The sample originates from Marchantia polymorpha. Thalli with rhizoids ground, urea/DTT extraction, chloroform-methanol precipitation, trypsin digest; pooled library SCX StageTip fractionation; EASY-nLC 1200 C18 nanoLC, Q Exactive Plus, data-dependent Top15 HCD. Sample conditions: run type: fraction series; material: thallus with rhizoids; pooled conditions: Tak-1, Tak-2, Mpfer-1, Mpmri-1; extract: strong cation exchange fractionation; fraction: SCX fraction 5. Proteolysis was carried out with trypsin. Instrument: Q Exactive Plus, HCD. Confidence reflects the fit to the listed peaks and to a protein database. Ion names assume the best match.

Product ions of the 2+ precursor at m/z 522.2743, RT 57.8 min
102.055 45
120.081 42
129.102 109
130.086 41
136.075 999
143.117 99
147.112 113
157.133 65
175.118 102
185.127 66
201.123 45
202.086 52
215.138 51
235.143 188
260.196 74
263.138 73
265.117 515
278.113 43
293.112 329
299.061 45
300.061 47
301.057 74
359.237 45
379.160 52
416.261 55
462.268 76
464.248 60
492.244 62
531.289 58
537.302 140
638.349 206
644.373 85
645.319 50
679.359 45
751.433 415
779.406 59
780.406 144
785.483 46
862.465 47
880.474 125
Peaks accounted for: 147.112 (y1 +K), 260.196 (y2 +I), 537.302 (y5 +GGY), 638.349 (y6 +T), 751.433 (y7 +L), 880.474 (y8 +E), 293.112 (b2 +YE), 129.102 (y1-H2O), 130.086 (y1-NH3), 462.268 (y4-H2O), 862.465 (y8-H2O), 265.117 (a2), 215.138 (LT internal), 278.113 (GGY internal), 379.160 (TGGY internal), 102.055 (immonium E), 136.075 (immonium Y)
Suggested sequence: YELTGGYIK, probability 99%
Calculated monoisotopic mass: 1042.5335 Da | Cleavages seen: 6 of 8 | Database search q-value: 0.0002 | Protein: AAA+ ATPase domain-containing protein (AXG93_146s1020, A0A176W7G6) | Taxon: Marchantia polymorpha | Precursor neutral mass: 1042.534 Da | Order taken from the database: G5-Y7